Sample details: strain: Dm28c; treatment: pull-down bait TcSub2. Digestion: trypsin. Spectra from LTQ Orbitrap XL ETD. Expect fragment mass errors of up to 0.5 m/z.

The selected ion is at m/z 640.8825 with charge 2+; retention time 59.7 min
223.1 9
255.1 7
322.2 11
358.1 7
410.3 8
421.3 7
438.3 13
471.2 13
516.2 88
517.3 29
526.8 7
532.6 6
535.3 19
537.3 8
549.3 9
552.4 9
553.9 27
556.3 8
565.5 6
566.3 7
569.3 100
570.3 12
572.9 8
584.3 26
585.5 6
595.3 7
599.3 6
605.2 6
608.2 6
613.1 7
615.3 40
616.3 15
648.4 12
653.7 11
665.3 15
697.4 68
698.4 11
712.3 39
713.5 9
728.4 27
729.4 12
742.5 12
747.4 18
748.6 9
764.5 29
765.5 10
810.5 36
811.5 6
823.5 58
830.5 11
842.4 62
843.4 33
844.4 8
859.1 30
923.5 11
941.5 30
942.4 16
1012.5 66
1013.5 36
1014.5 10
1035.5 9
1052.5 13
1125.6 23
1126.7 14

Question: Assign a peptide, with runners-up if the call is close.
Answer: VEELLQPLLAR - near certain, 99%

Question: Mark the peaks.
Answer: [(358.1, "b3"), (471.2, "b4"), (526.8, "y9++"), (552.4, "y5-NH3"), (556.3, "a5"), (566.3, "b5-H2O"), (569.3, "y5"), (570.3, "y5 M+1"), (584.3, "b5"), (585.5, "b5 M+1"), (697.4, "y6"), (698.4, "y6 M+1"), (712.3, "b6"), (713.5, "b6 M+1"), (810.5, "y7"), (811.5, "y7 M+1"), (923.5, "y8"), (1035.5, "b9"), (1052.5, "y9")]

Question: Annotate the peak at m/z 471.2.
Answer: mz=471.2; ion=b4; description=the first 4 residues (VEEL), charge 1+

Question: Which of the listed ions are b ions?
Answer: b3, b4, b5, b6 and b9.

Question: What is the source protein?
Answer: ATP-dependent Clp protease subunit (TCDM_12171, V5AYJ4), residues 451 to 461.